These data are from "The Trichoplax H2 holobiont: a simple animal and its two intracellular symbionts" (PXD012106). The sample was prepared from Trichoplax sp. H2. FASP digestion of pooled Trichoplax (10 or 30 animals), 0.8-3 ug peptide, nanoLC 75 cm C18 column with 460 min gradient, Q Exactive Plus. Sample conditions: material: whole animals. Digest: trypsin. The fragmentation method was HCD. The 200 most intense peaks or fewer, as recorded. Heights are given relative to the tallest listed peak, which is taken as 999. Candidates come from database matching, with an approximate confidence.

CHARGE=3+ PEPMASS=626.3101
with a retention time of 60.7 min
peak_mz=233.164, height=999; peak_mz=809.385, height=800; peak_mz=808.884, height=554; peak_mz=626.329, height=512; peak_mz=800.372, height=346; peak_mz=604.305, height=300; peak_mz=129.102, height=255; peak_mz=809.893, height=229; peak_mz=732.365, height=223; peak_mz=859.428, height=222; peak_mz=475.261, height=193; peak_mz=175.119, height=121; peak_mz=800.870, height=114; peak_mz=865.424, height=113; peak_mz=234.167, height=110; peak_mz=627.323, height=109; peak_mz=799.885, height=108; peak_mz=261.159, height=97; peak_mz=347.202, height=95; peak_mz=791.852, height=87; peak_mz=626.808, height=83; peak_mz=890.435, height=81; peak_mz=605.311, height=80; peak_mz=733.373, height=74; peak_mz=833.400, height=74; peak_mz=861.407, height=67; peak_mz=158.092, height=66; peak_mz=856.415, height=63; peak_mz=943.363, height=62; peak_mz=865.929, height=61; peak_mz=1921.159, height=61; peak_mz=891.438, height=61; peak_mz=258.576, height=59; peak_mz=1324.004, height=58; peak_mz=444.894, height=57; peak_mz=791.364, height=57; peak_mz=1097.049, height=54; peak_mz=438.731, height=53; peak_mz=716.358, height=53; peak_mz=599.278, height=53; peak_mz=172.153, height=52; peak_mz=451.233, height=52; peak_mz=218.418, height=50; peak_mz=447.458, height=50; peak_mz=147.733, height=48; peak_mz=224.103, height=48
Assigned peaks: 233.164 (a2), 809.385 (y14^2 M+1), 808.884 (y14^2), 800.372 (y14-17^2), 604.305 (y5), 809.893 (y14^2 M+2), 732.365 (y6), 859.428 (b7), 475.261 (y4), 175.119 (y1), 800.870 (y14-17^2 M+1), 865.424 (y15^2), 234.167 (a2 M+1), 799.885 (y14-18^2), 261.159 (b2), 347.202 (y3), 890.435 (y8), 605.311 (y5 M+1), 733.373 (y6 M+1), 158.092 (y1-17), 856.415 (y15-18^2), 865.929 (y15^2 M+1), 891.438 (y8 M+1)
Top candidate: FISRPEEQGTQEQTAR
P(correct): 0.99
Other candidates: n/a
PTMs: none | Molecular formula: C78H125N25O29 | Matched intensity: 71% | Precursor neutral mass: 1875.908 Da | Residues whose order the peaks leave open: S3-E7, G9-T10, T14-A15